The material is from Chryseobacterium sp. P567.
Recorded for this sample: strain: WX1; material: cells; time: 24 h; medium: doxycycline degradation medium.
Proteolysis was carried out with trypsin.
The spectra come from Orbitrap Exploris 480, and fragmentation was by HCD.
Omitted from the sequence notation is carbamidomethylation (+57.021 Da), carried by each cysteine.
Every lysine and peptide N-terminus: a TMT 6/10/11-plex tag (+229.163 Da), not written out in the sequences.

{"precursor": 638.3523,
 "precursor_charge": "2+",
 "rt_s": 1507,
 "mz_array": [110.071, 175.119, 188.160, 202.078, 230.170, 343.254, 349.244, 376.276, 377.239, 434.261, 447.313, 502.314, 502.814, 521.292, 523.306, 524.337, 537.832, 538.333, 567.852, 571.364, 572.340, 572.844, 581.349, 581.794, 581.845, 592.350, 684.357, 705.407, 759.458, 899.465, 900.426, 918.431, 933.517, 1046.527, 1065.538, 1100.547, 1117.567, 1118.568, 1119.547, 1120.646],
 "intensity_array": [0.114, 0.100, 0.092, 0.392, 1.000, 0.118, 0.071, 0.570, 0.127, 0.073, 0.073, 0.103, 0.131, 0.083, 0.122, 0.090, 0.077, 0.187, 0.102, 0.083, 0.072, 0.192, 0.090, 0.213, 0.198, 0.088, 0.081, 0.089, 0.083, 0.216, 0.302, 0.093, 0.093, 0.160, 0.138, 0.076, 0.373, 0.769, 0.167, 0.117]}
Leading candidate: FGSYTDK
How sure: 95%
Formula: C53[13C]8H92N10[15N]2O17 | Calculated mass: 1274.6912 Da | Precursor error: -0.9 ppm | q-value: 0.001 | Neutral mass: 1274.690 Da
Ions assigned:
intact tag 230.170
a1 349.244
y1 376.276
b1 377.239
b2 434.261
b3 521.292
y3 592.350
b4 684.357
y6 899.465
b6 900.426